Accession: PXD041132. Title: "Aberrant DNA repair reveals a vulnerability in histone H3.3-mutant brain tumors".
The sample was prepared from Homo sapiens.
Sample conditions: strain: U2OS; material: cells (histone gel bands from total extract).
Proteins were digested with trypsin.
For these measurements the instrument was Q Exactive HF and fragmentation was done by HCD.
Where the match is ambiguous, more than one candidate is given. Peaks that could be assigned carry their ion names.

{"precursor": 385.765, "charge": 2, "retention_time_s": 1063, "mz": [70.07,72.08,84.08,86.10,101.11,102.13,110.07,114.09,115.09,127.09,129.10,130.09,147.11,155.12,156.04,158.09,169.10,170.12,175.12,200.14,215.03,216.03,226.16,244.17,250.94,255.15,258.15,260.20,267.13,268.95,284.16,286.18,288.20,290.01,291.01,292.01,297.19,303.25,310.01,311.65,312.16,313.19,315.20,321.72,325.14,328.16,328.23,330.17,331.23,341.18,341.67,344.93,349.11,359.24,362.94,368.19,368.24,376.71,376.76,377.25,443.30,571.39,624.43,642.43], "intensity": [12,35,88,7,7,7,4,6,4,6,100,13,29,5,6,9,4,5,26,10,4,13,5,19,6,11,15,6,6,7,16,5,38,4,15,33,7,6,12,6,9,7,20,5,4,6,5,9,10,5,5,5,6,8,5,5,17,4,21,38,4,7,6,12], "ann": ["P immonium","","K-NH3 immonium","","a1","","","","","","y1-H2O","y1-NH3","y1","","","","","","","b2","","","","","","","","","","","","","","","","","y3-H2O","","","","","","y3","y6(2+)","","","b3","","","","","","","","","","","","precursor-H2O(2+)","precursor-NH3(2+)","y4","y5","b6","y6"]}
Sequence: KAKKPAK (confidence 0.99)
Modified residues: none; Chemical formula: C35H67N11O8; Calculated mass: 769.5174 Da; Bond coverage: 5 of 6; Protein match: Histone H1.1 (H1-1, Q02539); Protein positions: 23-29; Neutral mass: 769.515 Da